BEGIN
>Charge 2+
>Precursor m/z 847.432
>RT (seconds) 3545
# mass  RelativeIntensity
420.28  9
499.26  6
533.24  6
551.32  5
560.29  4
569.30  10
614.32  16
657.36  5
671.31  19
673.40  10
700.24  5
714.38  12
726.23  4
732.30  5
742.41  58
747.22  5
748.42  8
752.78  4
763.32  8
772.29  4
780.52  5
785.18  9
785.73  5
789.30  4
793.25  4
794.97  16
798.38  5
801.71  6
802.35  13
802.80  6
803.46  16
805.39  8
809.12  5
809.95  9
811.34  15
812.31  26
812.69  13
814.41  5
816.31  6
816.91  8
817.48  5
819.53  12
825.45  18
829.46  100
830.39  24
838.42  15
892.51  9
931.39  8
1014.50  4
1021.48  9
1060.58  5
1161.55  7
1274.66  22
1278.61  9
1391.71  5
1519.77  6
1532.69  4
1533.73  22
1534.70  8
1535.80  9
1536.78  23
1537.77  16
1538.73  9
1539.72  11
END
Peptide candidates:
1. [TMTpro]-DLTEEEQELQR, probability 99%
Modifications: a TMTpro tag on the N-terminus; Chemical formula: C64[13C]7H117N17[15N]2O28; Monoisotopic mass: 1692.8491 Da; Matched intensity: 19%; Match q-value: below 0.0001; Protein match: Cell division protein FtsL (KY5_2071c, A0A291Q5U2); Protein positions: 68-78; Order not shown by the fragments: Q7-E8
Marked peaks:
y5 673.40
y6 802.35
y7 931.39
y8 1060.58
y9 1161.55
y10 1274.66
b1 420.28
b2 533.24
b4 763.32
b5 892.51
b6 1021.48
b8 1278.61
b9 1391.71
b10 1519.77
prec-H2O²⁺ 838.42

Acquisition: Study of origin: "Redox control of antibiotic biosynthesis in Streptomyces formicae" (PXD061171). Origin (species): Streptomyces formicae. Sample details: material: whole-cell biomass; medium: SFM agar; time: 5 days growth. Protease used: trypsin. Instrument: Orbitrap Eclipse (fragmentation by CID). Expect fragment mass errors of up to 0.5 m/z.